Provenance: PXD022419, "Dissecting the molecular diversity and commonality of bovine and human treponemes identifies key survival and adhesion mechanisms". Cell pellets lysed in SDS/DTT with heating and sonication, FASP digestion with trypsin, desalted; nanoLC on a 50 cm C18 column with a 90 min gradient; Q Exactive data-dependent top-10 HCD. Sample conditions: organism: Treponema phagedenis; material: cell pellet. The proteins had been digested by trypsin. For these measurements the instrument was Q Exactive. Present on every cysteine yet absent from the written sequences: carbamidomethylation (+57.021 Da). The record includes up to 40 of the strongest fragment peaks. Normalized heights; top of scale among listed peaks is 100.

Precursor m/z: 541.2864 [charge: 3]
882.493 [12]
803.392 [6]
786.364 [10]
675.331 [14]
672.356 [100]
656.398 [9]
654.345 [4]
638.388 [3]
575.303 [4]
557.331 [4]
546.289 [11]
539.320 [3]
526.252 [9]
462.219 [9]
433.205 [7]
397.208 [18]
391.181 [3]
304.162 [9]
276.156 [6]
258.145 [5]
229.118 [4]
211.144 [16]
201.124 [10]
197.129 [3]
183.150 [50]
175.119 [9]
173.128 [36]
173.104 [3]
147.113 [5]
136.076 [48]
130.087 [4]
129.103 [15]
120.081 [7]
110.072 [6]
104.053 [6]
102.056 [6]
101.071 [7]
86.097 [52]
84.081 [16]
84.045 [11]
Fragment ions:
* 86.097 = imm. L/I
* 136.076 = imm. Y
* 84.081 = imm. K-NH3
* 675.331 = y5
* 84.045 = imm. E-H2O
* 546.289 = y4
* 786.364 = y6-NH3
* 304.162 = y2
* 656.398 = b6
* 175.119 = y1
* 101.071 = imm. Q
* 433.205 = y3
* 102.056 = imm. E
* 803.392 = y6
* 557.331 = b5
* 539.320 = b5-H2O
* 638.388 = b6-H2O
Peptide call: KLVESVYQELEER
Confidence in the match: 0.99
Next best: n/a
Mods: none; Molecular formula: C71H116N18O25; Theoretical neutral mass: 1620.8359 Da; Cleavages seen: 8 of 12; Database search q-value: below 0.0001; From protein: Phosphoenolpyruvate-protein phosphotransferase (ptsI, A0A0B7GSZ7); Measured neutral mass: 1620.837 Da
Probably mixed in: SLPIPLADEK/2 at m/z 541.81, with y1 147.113, b2 201.124, y2 276.156, y3 391.181, y4 462.219, y5 575.303, y6 672.356, y8 882.493